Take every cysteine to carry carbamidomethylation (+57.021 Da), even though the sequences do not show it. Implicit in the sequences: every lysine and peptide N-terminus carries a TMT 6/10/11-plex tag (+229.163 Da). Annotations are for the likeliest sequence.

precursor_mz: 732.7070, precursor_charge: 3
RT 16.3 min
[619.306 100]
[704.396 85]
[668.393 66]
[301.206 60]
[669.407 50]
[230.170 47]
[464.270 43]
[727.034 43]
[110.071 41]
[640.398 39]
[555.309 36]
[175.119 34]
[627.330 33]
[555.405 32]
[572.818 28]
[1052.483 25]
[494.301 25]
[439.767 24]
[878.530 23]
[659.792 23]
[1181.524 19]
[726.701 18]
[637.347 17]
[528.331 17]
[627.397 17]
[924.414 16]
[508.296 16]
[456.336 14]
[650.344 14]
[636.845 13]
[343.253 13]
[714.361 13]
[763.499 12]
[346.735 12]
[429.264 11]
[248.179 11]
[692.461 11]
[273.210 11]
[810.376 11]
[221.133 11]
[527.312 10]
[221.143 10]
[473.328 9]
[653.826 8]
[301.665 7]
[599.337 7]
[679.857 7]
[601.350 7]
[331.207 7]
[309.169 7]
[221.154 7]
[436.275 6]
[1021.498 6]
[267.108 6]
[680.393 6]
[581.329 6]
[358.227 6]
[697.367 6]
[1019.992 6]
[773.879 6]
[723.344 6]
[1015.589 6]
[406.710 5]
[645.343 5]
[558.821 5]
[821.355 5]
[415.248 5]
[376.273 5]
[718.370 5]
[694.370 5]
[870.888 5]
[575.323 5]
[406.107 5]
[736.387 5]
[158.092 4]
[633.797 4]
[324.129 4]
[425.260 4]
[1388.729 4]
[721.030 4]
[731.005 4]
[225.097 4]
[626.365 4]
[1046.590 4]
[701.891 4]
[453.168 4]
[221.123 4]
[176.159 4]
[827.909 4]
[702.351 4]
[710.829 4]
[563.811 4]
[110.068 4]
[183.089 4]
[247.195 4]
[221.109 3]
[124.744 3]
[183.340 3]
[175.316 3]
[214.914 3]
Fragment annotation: 110.071 [immonium H], 158.092 [y1-NH3], 175.119 [y1], 230.170 [whole tag], 324.129 [int HAD], 343.253 [b1], 346.735 [b4 2+], 439.767 [b6 2+], 453.168 [int ADHE], 456.336 [b2], 508.296 [b7 2+], 555.405 [b3], 563.811 [b8-H2O 2+], 572.818 [b8 2+], 636.845 [b9 2+], 637.347 [b9 2+ 13C], 650.344 [y6], 659.792 [y11 2+], 692.461 [b4], 726.701 [precursor-H2O 3+], 727.034 [precursor-NH3 3+], 763.499 [b5], 773.879 [b11 2+], 810.376 [y7], 821.355 [y14 2+], 870.888 [y15 2+], 878.530 [b6], 924.414 [y8], 1015.589 [b7], 1052.483 [y9], 1181.524 [y10]
Possible peptides: {"LIVHADHEQNCSTSTVR": 0.99}
Modifications: only the fixed ones
Error: +1.6 ppm
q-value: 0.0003
Observed mass: 2195.099 Da
Specificity: one end was not made by the enzyme
Order not fixed by the main ion series: S12-V16

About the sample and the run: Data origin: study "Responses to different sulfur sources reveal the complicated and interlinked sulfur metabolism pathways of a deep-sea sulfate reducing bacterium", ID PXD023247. The sample was obtained from Oceanidesulfovibrio marinus. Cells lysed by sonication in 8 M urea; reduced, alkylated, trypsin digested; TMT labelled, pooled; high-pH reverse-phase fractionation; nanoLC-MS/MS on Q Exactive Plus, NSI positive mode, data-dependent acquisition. The sample: run type: fraction series; strain: CS1; material: cells. Protein cleavage by trypsin. Instrument and fragmentation method: Q Exactive Plus, HCD.